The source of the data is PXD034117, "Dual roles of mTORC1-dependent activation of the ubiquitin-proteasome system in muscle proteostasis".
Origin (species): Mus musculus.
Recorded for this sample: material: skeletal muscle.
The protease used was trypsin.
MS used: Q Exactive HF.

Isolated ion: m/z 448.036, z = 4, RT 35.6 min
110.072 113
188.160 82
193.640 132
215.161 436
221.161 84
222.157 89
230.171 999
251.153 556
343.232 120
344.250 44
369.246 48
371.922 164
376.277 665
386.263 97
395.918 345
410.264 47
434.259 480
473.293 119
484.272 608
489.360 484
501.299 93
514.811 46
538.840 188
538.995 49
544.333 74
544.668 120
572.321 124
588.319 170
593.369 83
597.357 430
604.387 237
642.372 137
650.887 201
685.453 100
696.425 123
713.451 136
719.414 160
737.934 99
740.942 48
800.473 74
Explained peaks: 193.64 b1 2+ | 230.17 intact tag | 251.15 b2 2+ | 376.28 y1 | 395.92 b6 3+ | 434.26 b7 3+ | 473.29 internal-K(tmt)D | 484.27 b2-NH3 | 489.36 y2 | 501.30 b2 | 538.84 y5 2+ | 588.32 internal-K(tmt)DD | 593.37 b6 2+ | 597.36 b3-NH3 | 604.39 y3 | 642.37 b7-NH3 2+ | 650.89 b7 2+ | 685.45 a4 | 696.43 b4-NH3 | 713.45 b4 | 719.41 y4
Putative peptide: (tmt)-RDLVK(tmt)DDIK(tmt) - near certain
Monoisotopic mass: 1788.1078 Da
Bonds covered: 7 of 8
Protein's organism: Mus musculus
Precursor neutral mass: 1788.115 Da